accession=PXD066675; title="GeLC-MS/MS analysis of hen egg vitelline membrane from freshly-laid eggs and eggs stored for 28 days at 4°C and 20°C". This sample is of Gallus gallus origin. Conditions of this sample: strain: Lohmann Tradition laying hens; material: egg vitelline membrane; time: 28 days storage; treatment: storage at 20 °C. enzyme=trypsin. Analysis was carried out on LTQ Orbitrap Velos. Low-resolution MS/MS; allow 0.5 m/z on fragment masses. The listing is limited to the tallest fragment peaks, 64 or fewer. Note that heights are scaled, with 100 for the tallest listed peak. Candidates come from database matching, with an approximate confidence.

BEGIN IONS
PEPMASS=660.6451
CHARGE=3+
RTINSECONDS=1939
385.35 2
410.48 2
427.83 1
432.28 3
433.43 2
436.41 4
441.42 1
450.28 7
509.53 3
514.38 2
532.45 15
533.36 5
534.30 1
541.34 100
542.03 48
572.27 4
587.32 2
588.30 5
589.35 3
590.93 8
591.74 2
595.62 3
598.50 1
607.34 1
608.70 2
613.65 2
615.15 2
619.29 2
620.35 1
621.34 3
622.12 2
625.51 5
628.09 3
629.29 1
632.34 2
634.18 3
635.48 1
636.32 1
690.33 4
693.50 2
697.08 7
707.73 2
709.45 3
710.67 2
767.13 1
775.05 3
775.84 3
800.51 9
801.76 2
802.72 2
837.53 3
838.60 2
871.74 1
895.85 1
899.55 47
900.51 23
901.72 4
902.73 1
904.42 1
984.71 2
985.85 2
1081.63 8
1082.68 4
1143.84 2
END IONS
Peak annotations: 432.28 y4; 709.45 y6 +NY; 837.53 y7 +Q; 1081.63 y9 +PM[Oxidation]; 541.34 y9^2+; 590.93 y10^2+ +V; 697.08 y12^2+ +PD; 588.30 b6; 800.51 b8 +PD; 899.55 b9 +V; 450.28 b9^2+; 572.27 b11^2+ +PM[Oxidation]; 693.50 b13^2+ +QN; 775.05 b14^2+ +Y; 532.45 y9-H2O^2+; 589.35 b6 M+1; 838.60 y7 M+1; 900.51 b9 M+1; 1082.68 y9 M+1
Plausible peptides:
1) SERGSAPDVPM[Oxidation]QNYGSLR, 0.99
Share of listed intensity explained: 64%
Cleavages seen: 7 of 17
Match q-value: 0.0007
Order taken from the database: S1-A6, P7-D8, P10-M11, G15-R18